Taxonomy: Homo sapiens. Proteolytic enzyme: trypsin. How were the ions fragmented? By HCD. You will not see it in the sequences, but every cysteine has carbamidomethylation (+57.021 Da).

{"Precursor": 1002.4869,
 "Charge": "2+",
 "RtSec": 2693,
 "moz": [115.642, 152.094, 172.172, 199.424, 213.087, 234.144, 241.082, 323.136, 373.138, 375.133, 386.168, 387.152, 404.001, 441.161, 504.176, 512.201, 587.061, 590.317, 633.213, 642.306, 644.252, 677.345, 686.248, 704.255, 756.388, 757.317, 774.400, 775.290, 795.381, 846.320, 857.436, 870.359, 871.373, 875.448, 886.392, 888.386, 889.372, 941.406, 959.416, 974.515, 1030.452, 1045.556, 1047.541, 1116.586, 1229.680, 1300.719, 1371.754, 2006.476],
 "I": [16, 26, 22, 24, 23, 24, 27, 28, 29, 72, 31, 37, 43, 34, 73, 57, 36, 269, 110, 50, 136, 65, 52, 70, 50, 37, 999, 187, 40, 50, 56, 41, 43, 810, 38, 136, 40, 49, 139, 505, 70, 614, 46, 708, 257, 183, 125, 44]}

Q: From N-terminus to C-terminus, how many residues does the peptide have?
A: It has 20 residues.

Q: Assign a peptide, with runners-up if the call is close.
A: MDQEQ[Deamidated]AALAAVTPSPTSASK (0.99)

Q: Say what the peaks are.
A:
774.400: y8
875.448: y9
1116.586: y12
1045.556: y11
974.515: y10
590.317: y6
1229.680: y13
775.290: b7
1300.719: y14
959.416: b9
888.386: b8
1371.754: y15
633.213: b5
504.176: b4
375.133: b3
704.255: b6
1030.452: b10
677.345: y7
857.436: y9-H2O
686.248: b6-H2O
756.388: y8-H2O
941.406: b9-H2O
870.359: b8-H2O
387.152: internal-QEQ[Deamidated]
373.138: internal-DQE
234.144: y2

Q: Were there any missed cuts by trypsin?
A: Zero missed sites.

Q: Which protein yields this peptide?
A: Cytoplasmic polyadenylation element-binding protein 1 (CPEB1, Q9BZB8), residues 233 to 252.

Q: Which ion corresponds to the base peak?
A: At m/z 774.400 the ion is y8, which denotes the last 8 residues (PSPTSASK), charge 1+.